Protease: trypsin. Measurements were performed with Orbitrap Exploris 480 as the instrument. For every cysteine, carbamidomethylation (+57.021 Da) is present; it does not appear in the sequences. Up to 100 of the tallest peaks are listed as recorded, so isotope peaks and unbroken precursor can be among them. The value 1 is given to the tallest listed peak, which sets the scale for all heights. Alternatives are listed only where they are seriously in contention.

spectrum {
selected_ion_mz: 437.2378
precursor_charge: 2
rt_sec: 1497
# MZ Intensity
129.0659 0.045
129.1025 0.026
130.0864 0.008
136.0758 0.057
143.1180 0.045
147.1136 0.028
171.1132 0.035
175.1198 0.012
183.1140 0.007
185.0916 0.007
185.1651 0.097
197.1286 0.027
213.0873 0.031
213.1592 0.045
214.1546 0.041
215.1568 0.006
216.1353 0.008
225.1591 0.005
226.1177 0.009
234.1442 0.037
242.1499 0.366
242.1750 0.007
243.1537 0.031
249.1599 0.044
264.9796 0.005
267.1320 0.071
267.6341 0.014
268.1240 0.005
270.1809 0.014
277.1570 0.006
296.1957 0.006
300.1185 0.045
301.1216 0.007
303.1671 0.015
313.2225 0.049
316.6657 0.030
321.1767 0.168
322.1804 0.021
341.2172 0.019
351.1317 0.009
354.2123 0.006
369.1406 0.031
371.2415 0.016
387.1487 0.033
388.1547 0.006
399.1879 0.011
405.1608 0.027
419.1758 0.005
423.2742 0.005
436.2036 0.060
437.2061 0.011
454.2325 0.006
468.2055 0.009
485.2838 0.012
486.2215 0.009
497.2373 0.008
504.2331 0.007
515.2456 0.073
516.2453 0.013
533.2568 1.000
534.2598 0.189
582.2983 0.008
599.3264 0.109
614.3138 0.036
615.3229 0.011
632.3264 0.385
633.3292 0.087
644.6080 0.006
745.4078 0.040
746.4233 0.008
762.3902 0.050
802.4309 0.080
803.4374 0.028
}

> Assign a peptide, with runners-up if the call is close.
{"AGIVPDSSK": "almost certain"}

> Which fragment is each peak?
b2 129.0659 | y1-18 129.1025 | y1-17 130.0864 | int. GI-28 143.1180 | y1 147.1136 | int. GI 171.1132 | int. PD-28 185.0916 | int. IV-28 185.1651 | int. VP 197.1286 | int. PD 213.0873 | int. IV 213.1592 | a3 214.1546 | a3+i 215.1568 | y2-18 216.1353 | y2 234.1442 | b3 242.1499 | b3+i 243.1537 | y5^2 267.1320 | y5^2+i 267.6341 | int. GIV 270.1809 | int. PDS 300.1185 | int. PDS+i 301.1216 | y3-18 303.1671 | a4 313.2225 | y6^2 316.6657 | y3 321.1767 | y3+i 322.1804 | b4 341.2172 | int. PDSS 387.1487 | int. PDSS+i 388.1547 | int. VPDS 399.1879 | y4-17 419.1758 | y5-18 515.2456 | y5-18+i 516.2453 | y5 533.2568 | y5+i 534.2598 | y6-18 614.3138 | y6-18+i 615.3229 | y6 632.3264 | y6+i 633.3292 | y7 745.4078 | y8 802.4309 | y8+i 803.4374

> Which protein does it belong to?
Ribonuclease T2 (rntB, P10281, Aspergillus oryzae), residues 176 to 184.

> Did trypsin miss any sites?
There are none.

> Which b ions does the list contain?
b2, b3 and b4.

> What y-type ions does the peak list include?
y1, y2, y3, y5, y6, y7 and y8.